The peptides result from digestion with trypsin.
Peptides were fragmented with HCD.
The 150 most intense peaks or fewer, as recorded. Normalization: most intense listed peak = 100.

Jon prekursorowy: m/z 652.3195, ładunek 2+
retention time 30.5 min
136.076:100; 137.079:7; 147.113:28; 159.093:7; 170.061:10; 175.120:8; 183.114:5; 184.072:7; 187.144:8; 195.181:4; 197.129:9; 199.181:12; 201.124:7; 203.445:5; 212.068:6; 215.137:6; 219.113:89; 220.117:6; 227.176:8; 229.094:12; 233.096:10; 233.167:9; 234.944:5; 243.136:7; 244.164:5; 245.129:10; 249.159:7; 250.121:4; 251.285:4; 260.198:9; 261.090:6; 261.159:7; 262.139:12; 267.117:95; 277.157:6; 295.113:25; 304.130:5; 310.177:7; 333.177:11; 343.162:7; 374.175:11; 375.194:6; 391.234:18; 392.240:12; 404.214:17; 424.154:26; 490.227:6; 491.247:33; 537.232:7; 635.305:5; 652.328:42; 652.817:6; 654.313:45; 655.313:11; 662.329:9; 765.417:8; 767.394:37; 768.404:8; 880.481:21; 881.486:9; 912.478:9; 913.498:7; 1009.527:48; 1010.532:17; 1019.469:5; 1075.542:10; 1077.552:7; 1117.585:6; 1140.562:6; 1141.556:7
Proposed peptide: YMELLYSAADK (secure, 99%)
Formula: C59H90N12O19S
Calculated mass: 1302.6166 Da
Matched intensity: 61%
Backbone bonds with an ion: 10 of 10
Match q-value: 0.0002
Neutral mass: 1302.624 Da
Residues the ladder does not order: none
Identified fragments: 147.113 = y1, 262.139 = y2, 333.177 = y3, 404.214 = y4, 491.247 = y5, 654.313 = y6, 767.394 = y7, 880.481 = y8, 1009.527 = y9, 1140.562 = y10, 295.113 = b2, 424.154 = b3, 537.232 = b4, 375.194 = y7-H2O++, 267.117 = a2, 199.181 = internal-LL-CO, 215.137 = internal-EL-CO, 227.176 = internal-LL, 233.096 = internal-ME-CO, 243.136 = internal-EL, 249.159 = internal-LY-CO, 261.090 = internal-ME, 277.157 = internal-LY, 374.175 = internal-MEL, 136.076 = Imm-Y, 137.079 = Imm-Y M+1, 655.313 = y6 M+1, 768.404 = y7 M+1, 881.486 = y8 M+1, 1010.532 = y9 M+1, 1141.556 = y10 M+1